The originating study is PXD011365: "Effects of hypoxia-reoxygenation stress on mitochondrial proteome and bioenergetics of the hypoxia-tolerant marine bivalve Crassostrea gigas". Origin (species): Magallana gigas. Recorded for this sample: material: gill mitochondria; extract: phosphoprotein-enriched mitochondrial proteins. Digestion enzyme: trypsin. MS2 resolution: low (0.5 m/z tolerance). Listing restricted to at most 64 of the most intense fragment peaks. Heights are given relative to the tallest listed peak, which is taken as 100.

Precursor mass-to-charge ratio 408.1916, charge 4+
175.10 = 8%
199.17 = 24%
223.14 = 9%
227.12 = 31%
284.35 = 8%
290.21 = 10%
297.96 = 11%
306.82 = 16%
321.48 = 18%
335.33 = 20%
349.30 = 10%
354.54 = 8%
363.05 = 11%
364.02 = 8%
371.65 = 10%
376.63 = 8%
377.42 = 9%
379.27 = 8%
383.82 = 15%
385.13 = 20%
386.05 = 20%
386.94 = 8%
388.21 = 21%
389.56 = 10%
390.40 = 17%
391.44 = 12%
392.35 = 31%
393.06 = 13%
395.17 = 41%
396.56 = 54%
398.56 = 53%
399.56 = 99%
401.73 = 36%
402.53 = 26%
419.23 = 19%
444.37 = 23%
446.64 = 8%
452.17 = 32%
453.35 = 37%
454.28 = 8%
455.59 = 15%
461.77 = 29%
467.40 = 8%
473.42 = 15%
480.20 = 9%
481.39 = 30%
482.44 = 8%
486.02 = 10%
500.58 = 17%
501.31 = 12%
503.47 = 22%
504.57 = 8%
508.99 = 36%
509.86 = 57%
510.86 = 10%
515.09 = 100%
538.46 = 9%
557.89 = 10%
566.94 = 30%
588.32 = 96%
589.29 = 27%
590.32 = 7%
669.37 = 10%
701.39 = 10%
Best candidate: SC[+57.0215]HLNLVHSYEDR, 0.99
PTMs: carbamidomethylation on C2
Chemical formula: C68H104N22O23S
Monoisotopic mass: 1628.7365 Da
Error: +0.5 ppm
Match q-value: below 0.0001
Observed mass: 1628.737 Da
Order taken from the database: C2-H3, V7-H8, S9-Y10
Fragment ions: 175.10 y1, 290.21 y2, 306.82 b5++, 385.13 b3, 419.23 y3, 453.35 y7++, 481.39 b8++, 509.86 y8++, 515.09 y12+++, 566.94 y9++, 669.37 y5